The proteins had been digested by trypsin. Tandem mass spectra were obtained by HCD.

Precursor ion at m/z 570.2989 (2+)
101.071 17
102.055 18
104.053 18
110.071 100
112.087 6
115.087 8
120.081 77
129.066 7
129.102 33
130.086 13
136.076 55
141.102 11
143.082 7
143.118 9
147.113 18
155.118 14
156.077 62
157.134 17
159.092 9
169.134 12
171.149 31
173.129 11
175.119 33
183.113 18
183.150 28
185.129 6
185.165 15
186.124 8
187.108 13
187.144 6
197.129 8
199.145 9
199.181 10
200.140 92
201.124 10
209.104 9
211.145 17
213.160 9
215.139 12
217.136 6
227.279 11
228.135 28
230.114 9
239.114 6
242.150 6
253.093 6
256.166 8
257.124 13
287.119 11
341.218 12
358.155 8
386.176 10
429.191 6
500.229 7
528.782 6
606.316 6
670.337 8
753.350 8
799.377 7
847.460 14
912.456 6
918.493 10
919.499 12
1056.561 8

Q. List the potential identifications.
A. NLIEGIAAAMH
Chance of being right: 99%
Competing matches: none close

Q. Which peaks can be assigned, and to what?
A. Imm-E = 102.055, Imm-M = 104.053, Imm-H = 110.071, y1 = 156.077, a2 = 200.140, b2 = 228.135, int. GIA = 242.150, int. IAA = 256.166, y2 = 287.119, b3 = 341.218, y3 = 358.155, y4 = 429.191, y5 = 500.229, y7 = 670.337, y8 = 799.377, y9 = 912.456

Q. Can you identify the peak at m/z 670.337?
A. mz=670.337; ion=y7; description=the last 7 residues (GIAAAMH), charge 1+